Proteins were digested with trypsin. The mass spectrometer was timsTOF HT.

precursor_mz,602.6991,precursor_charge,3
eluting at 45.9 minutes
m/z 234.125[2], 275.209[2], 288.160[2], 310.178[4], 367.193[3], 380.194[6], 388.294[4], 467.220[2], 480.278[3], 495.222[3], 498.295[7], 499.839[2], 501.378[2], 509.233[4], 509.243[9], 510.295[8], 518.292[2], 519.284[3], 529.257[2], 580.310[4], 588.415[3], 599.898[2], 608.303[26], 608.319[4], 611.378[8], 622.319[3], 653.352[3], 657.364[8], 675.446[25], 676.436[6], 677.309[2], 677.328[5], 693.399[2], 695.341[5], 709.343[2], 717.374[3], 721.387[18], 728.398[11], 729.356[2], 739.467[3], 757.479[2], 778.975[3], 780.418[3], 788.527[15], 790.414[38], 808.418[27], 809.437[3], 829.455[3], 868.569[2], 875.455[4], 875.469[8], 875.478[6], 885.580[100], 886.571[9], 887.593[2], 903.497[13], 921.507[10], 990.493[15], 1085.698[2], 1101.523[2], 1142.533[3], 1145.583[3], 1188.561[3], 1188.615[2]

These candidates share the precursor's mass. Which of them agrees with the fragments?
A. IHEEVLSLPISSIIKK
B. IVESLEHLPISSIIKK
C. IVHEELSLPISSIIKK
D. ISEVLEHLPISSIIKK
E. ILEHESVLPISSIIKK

A
b and y ions matched to peaks: 17 for A, 11 for B, 15 for C, 11 for D and 13 for E.

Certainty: 0.99
Ions assigned:
| m/z | ion |
|---|---|
| 275.21 | y(2) |
| 388.29 | y(3) |
| 501.38 | y(4) |
| 588.42 | y(5) |
| 675.45 | y(6) |
| 788.53 | y(7) |
| 885.58 | y(8) |
| 499.84 | y(9)²⁺ |
| 1085.70 | y(10) |
| 599.90 | y(11)²⁺ |
| 380.19 | b(3) |
| 509.23 | b(4) |
| 608.30 | b(5) |
| 721.39 | b(6) |
| 808.42 | b(7) |
| 921.51 | b(8) |
| 653.35 | b(12)²⁺ |
| 790.41 | b(7)-H2O |
| 903.50 | b(8)-H2O |
| 580.31 | a(5) |
| 693.40 | a(6) |
| 495.22 | internal HEEV |
| 498.30 | internal PISSI |
| 611.38 | internal PISSII |